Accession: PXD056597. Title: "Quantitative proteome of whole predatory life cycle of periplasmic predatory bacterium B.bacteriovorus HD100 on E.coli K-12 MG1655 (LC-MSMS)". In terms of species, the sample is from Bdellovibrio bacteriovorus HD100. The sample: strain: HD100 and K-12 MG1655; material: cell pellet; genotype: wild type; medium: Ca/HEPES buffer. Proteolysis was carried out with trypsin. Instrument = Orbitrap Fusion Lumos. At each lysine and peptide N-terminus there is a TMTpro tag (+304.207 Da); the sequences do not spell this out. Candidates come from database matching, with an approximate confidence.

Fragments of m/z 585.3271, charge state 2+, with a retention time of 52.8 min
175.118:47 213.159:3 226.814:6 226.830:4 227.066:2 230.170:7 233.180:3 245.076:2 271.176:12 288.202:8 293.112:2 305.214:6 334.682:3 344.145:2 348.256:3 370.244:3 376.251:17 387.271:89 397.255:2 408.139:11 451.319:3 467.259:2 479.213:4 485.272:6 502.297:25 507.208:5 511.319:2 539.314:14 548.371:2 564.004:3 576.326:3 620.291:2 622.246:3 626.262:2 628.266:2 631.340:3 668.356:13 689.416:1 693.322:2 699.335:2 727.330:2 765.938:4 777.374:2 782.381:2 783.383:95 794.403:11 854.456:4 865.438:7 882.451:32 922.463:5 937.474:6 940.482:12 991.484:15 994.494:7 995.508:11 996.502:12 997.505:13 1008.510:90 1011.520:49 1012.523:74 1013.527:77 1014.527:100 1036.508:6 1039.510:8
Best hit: AYEDVIR (prob. 0.99)
Modifications: only the fixed ones
Theoretical neutral mass: 1168.6413 Da
Bonds covered: 6 of 6
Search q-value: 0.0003
Species: Bdellovibrio bacteriovorus
Residues the ladder does not order: none
Matched peaks:
783.383 → b4
387.271 → y3
175.118 → y1
882.451 → b5
502.297 → y4
376.251 → b1
539.314 → b2
668.356 → b3
271.176 → y2-NH3
408.139 → int. YED
794.403 → y6
288.202 → y2
305.214 → intact tag
485.272 → y4-NH3
507.208 → int. YEDV
854.456 → a5
348.256 → a1
370.244 → y3-NH3
576.326 → parent-H2O²⁺
631.340 → y5
344.145 → int. EDV
511.319 → a2
777.374 → y6-NH3